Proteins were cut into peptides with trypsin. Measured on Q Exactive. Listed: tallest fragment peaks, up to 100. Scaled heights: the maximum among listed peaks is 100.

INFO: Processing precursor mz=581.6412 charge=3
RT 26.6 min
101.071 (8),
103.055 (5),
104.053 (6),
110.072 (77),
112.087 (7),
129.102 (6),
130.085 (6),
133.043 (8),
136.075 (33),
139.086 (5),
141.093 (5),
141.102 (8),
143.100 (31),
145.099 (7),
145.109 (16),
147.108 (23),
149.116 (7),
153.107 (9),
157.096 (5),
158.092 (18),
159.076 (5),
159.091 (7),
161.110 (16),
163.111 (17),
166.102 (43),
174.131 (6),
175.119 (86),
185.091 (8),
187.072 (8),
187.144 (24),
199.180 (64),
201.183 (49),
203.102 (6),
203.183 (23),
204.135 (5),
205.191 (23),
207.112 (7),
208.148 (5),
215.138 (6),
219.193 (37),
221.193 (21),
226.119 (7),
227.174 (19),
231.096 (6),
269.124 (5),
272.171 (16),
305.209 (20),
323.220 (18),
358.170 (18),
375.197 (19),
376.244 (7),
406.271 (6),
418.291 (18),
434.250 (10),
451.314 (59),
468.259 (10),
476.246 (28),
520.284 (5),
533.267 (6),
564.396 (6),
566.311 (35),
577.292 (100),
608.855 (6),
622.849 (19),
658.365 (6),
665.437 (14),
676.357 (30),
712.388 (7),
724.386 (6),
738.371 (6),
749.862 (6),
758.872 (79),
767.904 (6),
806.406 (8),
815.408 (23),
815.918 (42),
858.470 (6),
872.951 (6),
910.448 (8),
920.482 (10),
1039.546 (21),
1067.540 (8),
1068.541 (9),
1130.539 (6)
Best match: ILTERGYSFVTTAER
Confidence: confident, 99%
Molecular formula: C77H123N21O25 | Monoisotopic mass: 1741.8999 Da | Backbone bonds with an ion: 10 of 14 | Observed mass: 1741.902 Da | Order not shown by the fragments: T3-R5, G6-Y7, A13-E14
Assignments: y5 (577.292); y1 (175.119); y13^2 (758.872); a2 (199.180); imm Y (136.075); y6 (676.357); y4 (476.246); y14^2 (815.408); a9 (1039.546); y3 (375.197); b2 (227.174); y3-NH3 (358.170); y1-NH3 (158.092); b8 (920.482); b9 isotope (1068.541); b9 (1067.540); y8 (910.448); y7-NH3 (806.406); imm R-NH3 (112.087); y13-H2O^2 (749.862); y10 (1130.539)